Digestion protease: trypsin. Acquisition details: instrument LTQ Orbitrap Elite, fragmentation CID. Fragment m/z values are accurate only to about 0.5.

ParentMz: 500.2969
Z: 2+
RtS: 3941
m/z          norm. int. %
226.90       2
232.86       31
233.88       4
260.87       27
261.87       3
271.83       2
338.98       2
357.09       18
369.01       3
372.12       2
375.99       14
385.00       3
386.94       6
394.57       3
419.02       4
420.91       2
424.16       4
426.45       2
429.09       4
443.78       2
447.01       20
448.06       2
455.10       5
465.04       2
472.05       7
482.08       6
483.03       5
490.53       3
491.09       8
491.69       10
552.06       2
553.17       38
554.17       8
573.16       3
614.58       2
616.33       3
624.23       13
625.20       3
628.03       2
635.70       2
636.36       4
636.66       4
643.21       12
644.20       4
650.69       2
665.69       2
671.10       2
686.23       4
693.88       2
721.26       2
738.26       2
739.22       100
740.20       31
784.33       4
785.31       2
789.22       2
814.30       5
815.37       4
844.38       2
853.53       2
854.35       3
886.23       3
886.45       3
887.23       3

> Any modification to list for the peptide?
No modifications to list.

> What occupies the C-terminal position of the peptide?
Lysine, K.

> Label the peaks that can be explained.
m/z 357.09: y3 +PLK
m/z 553.17: y5 +PV
m/z 624.23: y6 +A
m/z 739.22: y7 +D
m/z 886.23: y8 +F
m/z 260.87: b2 +LF
m/z 375.99: b3 +D
m/z 447.01: b4 +A
m/z 643.21: b6 +PV
m/z 429.09: b4-H2O
m/z 232.86: a2
m/z 419.02: a4
m/z 491.09: prec-H2O++
m/z 448.06: b4 M+1
m/z 554.17: y5 M+1
m/z 644.20: b6 M+1

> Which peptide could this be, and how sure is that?
LFDAPVPLK
Match probability: 99%

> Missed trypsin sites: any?
Missed sites: 0.

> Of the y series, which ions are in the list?
y3, y5, y6, y7 and y8.

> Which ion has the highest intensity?
The ion y7 accounts for m/z 739.22: the last 7 residues (DAPVPLK), charge 1+.

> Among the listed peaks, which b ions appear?
b2, b3, b4 and b6.